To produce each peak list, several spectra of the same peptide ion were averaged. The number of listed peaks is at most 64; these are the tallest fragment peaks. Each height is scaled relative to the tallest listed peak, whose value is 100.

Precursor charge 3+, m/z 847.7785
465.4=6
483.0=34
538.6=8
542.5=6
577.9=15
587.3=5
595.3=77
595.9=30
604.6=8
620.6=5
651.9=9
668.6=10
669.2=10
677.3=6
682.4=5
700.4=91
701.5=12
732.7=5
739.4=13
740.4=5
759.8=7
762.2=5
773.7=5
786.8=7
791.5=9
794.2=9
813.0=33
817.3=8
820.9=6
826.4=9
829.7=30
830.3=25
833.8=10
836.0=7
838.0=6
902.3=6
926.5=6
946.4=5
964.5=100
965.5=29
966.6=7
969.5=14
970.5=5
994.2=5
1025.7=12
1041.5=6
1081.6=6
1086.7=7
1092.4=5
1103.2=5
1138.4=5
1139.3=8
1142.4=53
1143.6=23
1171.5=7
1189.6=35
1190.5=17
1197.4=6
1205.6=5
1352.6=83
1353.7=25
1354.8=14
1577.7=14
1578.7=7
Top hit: YTVQLVEHGDPLPQPQAGSHVIR 0.99
PTMs: none; Formula: C113H177N33O34; Monoisotopic mass: 2540.3136 Da; Intensity explained: 63%; Cleavages seen: 10 of 22
Explained peaks:
739.4,y7
964.5,y9
483.0,y9²⁺
1092.4,y10
595.3,y11²⁺
651.9,y12²⁺
700.4,y13²⁺
969.5,y18²⁺
1025.7,y19²⁺
1139.3,y21²⁺
1142.4,b10
620.6,b11²⁺
1352.6,b12
1577.7,b14
838.0,b15²⁺
946.4,y9-H2O
587.3,b5-H2O
668.6,y6 or b12-NH3²⁺
1189.6,y11 or y22²⁺
740.4,y7 isotope
965.5,y9 isotope
1143.6,b10 isotope
1353.7,b12 isotope
1578.7,b14 isotope

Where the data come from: This one is from Schizosaccharomyces pombe. Peptide fragmentation: CID. Expect fragment mass errors of up to 0.5 m/z.